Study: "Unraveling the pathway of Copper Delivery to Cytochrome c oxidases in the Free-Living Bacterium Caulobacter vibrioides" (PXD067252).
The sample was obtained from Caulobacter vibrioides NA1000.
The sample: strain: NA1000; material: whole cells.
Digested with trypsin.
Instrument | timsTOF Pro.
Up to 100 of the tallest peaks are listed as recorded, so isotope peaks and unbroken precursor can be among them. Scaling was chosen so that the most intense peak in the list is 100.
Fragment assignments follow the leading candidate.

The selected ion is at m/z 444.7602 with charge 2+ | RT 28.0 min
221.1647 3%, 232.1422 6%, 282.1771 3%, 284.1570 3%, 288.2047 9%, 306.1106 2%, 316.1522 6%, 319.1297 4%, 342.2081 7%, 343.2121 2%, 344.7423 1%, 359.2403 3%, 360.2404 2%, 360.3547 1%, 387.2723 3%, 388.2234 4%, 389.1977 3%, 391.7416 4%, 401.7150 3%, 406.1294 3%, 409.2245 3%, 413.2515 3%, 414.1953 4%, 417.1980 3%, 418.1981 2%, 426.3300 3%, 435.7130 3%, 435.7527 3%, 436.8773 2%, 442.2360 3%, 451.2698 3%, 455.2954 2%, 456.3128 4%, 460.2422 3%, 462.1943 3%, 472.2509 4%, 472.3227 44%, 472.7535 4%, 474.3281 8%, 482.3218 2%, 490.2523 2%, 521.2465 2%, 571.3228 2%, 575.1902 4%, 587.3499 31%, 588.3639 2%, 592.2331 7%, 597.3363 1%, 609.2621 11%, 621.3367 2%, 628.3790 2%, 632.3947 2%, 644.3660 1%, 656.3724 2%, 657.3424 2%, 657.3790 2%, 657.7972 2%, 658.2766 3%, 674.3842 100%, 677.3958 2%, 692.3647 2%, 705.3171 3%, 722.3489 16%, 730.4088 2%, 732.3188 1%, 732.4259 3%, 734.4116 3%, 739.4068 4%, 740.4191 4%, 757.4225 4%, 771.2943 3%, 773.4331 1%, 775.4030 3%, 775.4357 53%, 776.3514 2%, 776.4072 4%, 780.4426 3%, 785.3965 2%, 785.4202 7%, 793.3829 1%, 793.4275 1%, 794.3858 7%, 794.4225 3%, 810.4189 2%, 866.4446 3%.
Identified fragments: 288.20 (y2 +LR), 359.24 (y3 +A), 472.32 (y4 +L), 587.35 (y5 +D), 674.38 (y6 +S), 775.44 (y7 +T), 388.22 (y7^2), 417.20 (b4), 342.21 (y3-NH3), 455.30 (y4-NH3), 656.37 (y6-H2O), 757.42 (y7-H2O), 284.16 (b3-H2O), 435.75 (parent-H2O^2), 316.15 (int(SDL)), 343.21 (y3-NH3 M+1)
Interpretation: LTSDLALR
Match confidence: confident
Modified residues: none
Molecular formula: C38H69N11O13
Theoretical neutral mass: 887.5076 Da
Bonds covered: 6 of 7
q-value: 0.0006
Source protein: Catalase-peroxidase (katG, O31066)
Position in protein: 365-372
Organism: Caulobacter vibrioides
Measured neutral mass: 887.506 Da